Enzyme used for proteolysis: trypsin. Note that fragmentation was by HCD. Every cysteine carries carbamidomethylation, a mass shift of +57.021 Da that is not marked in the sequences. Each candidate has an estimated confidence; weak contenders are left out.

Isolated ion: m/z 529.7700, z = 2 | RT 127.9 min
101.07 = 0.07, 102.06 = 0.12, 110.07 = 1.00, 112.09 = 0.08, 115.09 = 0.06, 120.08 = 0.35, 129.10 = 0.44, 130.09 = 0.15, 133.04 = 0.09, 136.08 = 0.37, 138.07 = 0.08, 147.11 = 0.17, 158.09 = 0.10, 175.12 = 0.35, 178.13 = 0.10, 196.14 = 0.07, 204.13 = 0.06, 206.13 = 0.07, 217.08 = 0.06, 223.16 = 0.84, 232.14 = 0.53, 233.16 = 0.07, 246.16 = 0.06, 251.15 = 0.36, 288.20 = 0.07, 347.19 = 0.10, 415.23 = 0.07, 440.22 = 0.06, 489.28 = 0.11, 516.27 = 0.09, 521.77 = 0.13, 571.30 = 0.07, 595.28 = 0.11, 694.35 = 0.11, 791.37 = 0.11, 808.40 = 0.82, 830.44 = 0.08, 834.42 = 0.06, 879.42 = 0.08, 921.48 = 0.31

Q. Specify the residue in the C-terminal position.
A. Arginine, written R.

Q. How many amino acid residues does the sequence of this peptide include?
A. 9 residues in total.

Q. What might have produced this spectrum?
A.
- HINVFTN(deam)GR	0.90

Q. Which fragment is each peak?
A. H immonium at 110.07, a2 at 223.16, y7 at 808.40, y2 at 232.14, b2 at 251.15, F immonium at 120.08, y1 at 175.12, y8 at 921.48, y5 at 595.28, y7-NH3 at 791.37, y6 at 694.35, b3-H2O at 347.19, y1-NH3 at 158.09, R-NH3 immonium at 112.09, internal TN(deam) at 217.08